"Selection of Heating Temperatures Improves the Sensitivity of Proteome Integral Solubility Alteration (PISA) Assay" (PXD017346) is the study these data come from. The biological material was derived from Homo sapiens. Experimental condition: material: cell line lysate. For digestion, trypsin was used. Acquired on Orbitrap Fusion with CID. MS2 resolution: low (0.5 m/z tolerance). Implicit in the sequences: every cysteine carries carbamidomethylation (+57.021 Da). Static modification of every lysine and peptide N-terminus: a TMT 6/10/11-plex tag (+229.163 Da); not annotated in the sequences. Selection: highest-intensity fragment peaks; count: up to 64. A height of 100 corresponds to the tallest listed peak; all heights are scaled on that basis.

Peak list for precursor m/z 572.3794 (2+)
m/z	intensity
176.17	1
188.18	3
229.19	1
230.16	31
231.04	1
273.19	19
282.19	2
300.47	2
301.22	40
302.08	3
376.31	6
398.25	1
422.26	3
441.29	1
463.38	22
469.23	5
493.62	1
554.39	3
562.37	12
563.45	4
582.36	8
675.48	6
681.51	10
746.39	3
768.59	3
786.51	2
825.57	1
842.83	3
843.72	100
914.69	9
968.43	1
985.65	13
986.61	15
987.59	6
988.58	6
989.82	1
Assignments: 273.19 -> a1 | 301.22 -> b1 | 376.31 -> y1 | 398.25 -> b2 | 422.26 -> y6++ | 441.29 -> a3 | 463.38 -> y2 | 469.23 -> b3 | 554.39 -> a4 | 562.37 -> y3 | 582.36 -> b4 | 675.48 -> y4 | 681.51 -> b5 | 746.39 -> y5 | 768.59 -> b6 | 825.57 -> y6-H2O | 843.72 -> y6
Plausible peptides:
#1 APALVSK (99%)
Formula: C47[13C]8H96N10[15N]2O13
Theoretical neutral mass: 1142.7429 Da
Backbone bonds with an ion: 6 of 6
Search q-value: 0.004
From protein: Alpha-enolase (ENO1, P06733)
Protein positions: 74-80
Organism: Homo sapiens
Observed mass: 1142.744 Da
Cleavage: one end was not made by the enzyme
Order taken from the database: none